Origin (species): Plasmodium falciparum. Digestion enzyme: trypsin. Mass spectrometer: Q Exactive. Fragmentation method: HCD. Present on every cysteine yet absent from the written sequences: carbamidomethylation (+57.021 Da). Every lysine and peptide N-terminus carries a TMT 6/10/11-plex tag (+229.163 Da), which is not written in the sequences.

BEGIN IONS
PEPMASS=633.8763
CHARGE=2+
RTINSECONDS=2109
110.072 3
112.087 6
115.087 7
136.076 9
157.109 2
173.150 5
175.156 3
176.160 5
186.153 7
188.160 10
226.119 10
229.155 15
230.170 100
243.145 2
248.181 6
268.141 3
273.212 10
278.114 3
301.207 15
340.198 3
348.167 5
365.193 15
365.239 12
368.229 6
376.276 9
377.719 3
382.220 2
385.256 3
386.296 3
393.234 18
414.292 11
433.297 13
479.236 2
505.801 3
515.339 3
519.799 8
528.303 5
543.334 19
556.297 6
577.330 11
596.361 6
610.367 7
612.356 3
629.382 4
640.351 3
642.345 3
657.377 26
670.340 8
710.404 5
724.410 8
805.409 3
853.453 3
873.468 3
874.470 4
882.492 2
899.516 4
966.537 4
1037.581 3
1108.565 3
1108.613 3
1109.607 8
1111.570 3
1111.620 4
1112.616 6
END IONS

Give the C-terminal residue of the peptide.
Leucine or isoleucine, written L/I.

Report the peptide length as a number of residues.
9 residues in total.

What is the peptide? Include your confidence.
ALENPQRPL [strong, 90%]

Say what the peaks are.
- whole tag, 230.170
- b4, 657.377
- b3, 543.334
- y2, 229.155
- b1, 301.207
- b2, 414.292
- a1, 273.212
- y6, 724.410
- b7²⁺, 519.799
- y5, 610.367
- imm R-NH3, 112.087
- y3-NH3, 368.229
- a4, 629.382
- y8, 966.537
- a2, 386.296
- a3, 515.339
- y7, 853.453
- y3, 385.256
- b4-NH3, 640.351
- int(PQR), 382.220
- b6, 882.492

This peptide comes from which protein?
Phosphoglycerate kinase (PGK, P27362), residues 199 to 207.